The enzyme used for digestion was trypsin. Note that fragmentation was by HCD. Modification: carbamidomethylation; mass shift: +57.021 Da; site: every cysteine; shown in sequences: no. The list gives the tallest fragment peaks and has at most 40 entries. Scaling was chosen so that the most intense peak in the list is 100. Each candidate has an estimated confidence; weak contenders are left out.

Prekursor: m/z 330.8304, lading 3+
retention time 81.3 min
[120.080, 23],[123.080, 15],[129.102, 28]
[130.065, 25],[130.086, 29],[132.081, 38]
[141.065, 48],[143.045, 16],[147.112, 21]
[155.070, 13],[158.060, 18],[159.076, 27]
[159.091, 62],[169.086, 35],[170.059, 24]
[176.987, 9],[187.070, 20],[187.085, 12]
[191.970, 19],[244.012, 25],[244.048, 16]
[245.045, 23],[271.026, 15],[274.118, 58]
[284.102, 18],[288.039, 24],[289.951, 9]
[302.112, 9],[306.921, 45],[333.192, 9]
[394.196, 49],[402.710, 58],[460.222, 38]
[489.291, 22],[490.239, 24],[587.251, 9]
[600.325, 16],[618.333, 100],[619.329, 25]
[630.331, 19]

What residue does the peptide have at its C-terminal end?
K, lysine.

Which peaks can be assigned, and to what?
147.112 y1 +K; 333.192 y2 +W; 489.291 y3 +R; 618.333 y4 +E; 402.710 y5^2 +W; 460.222 y6^2 +D; 187.070 b2 +AD; 129.102 y1-H2O; 130.086 y1-NH3; 600.325 y4-H2O; 394.196 y5-NH3^2; 159.076 a2; 274.118 internal DW-CO; 302.112 internal DW; 587.251 internal DWER; 159.091 W immonium

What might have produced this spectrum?
ADWERWK
Match confidence: secure, 99%